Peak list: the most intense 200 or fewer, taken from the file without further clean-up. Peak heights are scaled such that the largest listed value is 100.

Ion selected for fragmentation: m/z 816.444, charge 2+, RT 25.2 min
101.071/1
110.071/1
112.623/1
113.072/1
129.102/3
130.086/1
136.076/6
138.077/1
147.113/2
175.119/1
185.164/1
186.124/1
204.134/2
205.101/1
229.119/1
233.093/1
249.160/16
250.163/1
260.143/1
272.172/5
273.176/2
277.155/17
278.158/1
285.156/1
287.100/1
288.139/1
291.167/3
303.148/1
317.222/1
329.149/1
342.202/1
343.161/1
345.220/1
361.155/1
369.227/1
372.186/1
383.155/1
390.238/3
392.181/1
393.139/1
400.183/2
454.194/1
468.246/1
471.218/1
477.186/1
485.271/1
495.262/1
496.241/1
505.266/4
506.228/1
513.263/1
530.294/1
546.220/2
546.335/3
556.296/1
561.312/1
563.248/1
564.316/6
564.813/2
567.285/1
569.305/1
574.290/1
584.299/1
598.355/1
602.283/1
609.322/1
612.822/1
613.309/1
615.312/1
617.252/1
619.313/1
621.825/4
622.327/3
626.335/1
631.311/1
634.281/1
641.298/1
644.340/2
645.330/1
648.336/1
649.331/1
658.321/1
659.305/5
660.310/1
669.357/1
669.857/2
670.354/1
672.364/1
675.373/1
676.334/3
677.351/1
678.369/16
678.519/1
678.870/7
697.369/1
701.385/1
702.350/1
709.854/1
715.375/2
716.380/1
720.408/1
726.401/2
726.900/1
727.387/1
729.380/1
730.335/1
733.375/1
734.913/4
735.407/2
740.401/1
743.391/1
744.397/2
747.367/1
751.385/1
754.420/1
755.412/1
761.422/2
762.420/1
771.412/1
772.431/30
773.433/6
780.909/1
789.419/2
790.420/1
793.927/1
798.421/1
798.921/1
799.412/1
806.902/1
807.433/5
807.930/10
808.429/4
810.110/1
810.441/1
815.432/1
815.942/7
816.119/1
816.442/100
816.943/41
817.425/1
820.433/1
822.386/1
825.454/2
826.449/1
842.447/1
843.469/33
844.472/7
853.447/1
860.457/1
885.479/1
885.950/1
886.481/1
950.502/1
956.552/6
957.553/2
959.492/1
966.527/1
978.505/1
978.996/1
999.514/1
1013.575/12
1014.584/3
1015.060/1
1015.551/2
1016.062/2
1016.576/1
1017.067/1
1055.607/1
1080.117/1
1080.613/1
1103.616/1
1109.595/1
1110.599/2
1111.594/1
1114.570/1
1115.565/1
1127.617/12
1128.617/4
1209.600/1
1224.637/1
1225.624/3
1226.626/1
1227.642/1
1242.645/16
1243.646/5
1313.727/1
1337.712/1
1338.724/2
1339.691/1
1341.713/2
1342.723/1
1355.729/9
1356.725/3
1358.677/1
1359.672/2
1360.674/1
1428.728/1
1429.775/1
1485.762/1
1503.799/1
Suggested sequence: YLLDNGIAPERVSGK (99%)
Modifications: none
Chemical formula: C72H118N20O23
Calculated monoisotopic mass: 1630.8679 Da
Backbone bonds with an ion: 14 of 14
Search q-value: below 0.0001
Protein: OmpA/MotB domain protein (Celly_0087, F0RFW2)
Position in protein: 598-612
Species: Cellulophaga lytica
Precursor neutral mass: 1630.873 Da
Assigned peaks: 129.102 = y1-H2O+, 130.086 = y1-NH3+, 136.076 = imm. Y, 147.113 = y1+, 186.124 = y2-H2O+, 204.134 = y2+, 229.119 = internal-LD, 249.160 = a2+, 250.163 = a2+ M+1, 277.155 = b2+, 278.158 = b2+ M+1, 285.156 = internal-NGI, 287.100 = internal-DNG, 291.167 = y3+, 342.202 = internal-LLD, 343.161 = internal-LDN, 390.238 = b3+, 400.183 = internal-LDNG, 505.266 = b4+, 546.335 = y5+, 564.316 = y11++, 564.813 = y11++ M+1, 569.305 = internal-PERVS, 602.283 = b5-NH3+, 612.822 = b11-H2O++, 613.309 = b11-NH3++, 619.313 = b5+, 621.825 = b11++, 622.327 = b11++ M+1, 648.336 = a6+, 658.321 = b6-H2O+, 659.305 = b6-NH3+, 660.310 = b6-NH3+ M+1, 669.357 = y13-H2O++, 669.857 = y13-NH3++, 670.354 = y13-NH3++ M+1, 675.373 = y6+, 676.334 = b6+, 678.369 = y13++, 678.870 = y13++ M+1, 726.401 = y14-NH3++, 726.900 = y14-NH3++ M+1, 734.913 = y14++, 743.391 = b14++, 754.420 = y7-H2O+, 755.412 = y7-NH3+, 761.422 = a7+, 762.420 = a7+ M+1, 771.412 = b7-H2O+, 772.431 = y7+, 773.433 = y7+ M+1, 789.419 = b7+, 790.420 = b7+ M+1, 807.433 = precursor-H2O++, 807.930 = precursor-NH3++, 808.429 = precursor-NH3++ M+1, 816.442 = precursor++, 816.943 = precursor++ M+1, 825.454 = y8-H2O+, 842.447 = b8-H2O+, 843.469 = y8+, 844.472 = y8+ M+1, 860.457 = b8+, 956.552 = y9+, 957.553 = y9+ M+1, 1013.575 = y10+, 1014.584 = y10+ M+1, 1109.595 = y11-H2O+, 1110.599 = y11-NH3+, 1111.594 = y11-NH3+ M+1, 1127.617 = y11+, 1128.617 = y11+ M+1, 1224.637 = b11-H2O+, 1225.624 = b11-NH3+, 1226.626 = b11-NH3+ M+1, 1242.645 = b11+, 1243.646 = b11+ M+1, 1313.727 = a12+, 1337.712 = y13-H2O+, 1338.724 = y13-NH3+, 1341.713 = b12+, 1342.723 = b12+ M+1, 1355.729 = y13+, 1356.725 = y13+ M+1, 1428.728 = b13+, 1485.762 = b14+

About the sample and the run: The study covers Cellulophaga lytica and Pseudosulfitobacter pseudonitzschiae. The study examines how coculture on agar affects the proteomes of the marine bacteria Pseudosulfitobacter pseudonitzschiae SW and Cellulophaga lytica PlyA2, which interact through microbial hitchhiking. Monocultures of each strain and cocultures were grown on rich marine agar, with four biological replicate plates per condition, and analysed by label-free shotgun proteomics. The sample: material: cells from agar colonies; medium: RMAR agar (1.2% agar). Proteolytic enzyme: trypsin. MS/MS on Orbitrap Exploris 480, fragmentation by HCD.